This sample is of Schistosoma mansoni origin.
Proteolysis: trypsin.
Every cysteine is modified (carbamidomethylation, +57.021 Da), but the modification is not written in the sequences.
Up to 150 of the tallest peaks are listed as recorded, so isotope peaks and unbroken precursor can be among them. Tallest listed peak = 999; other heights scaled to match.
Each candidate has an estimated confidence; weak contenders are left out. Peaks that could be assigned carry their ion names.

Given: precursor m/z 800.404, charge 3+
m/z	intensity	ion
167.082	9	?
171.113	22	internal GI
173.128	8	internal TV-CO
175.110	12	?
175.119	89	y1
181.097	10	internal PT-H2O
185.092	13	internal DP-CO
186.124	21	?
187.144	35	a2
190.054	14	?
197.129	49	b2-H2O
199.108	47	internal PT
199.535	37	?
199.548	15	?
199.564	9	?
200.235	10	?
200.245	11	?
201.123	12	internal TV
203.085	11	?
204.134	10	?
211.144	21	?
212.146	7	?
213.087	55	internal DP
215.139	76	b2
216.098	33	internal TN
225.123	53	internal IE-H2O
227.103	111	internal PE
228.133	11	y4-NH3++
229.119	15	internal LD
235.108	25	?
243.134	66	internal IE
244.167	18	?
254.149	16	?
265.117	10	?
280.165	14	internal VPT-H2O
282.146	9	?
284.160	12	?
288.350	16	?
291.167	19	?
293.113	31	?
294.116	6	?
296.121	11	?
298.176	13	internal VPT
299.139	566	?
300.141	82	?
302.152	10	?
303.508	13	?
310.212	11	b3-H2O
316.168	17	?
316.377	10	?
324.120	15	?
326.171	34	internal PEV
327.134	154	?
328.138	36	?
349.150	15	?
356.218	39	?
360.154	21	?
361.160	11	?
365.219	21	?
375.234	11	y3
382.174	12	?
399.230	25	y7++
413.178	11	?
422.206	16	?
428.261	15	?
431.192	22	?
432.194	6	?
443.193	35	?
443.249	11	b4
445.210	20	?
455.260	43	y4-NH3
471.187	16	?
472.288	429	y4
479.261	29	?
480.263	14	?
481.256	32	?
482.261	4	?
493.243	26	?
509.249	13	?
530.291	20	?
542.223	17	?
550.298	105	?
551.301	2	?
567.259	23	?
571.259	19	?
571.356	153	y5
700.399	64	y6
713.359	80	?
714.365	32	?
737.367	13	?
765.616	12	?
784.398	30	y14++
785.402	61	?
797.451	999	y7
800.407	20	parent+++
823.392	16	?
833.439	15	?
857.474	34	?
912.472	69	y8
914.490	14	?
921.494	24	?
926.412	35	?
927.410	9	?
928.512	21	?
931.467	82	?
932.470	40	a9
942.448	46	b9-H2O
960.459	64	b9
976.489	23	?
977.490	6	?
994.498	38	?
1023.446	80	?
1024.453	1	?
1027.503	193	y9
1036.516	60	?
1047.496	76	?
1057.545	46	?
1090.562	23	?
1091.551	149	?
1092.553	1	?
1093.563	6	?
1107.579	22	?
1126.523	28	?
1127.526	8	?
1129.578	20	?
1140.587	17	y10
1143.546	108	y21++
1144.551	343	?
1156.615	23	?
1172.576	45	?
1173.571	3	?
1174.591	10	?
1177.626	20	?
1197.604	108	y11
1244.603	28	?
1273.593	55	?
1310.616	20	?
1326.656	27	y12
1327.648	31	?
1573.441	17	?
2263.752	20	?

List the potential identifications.
  LTLDSTNSQIEGIDDPEVPTVR	99%
Likely co-fragmented peptide: YYEPDFAYANFAK [z=2] - 327.134 (b2); 365.219 (y3); 479.261 (y4); 550.298 (y5); 713.359 (y6); 931.467 (y8)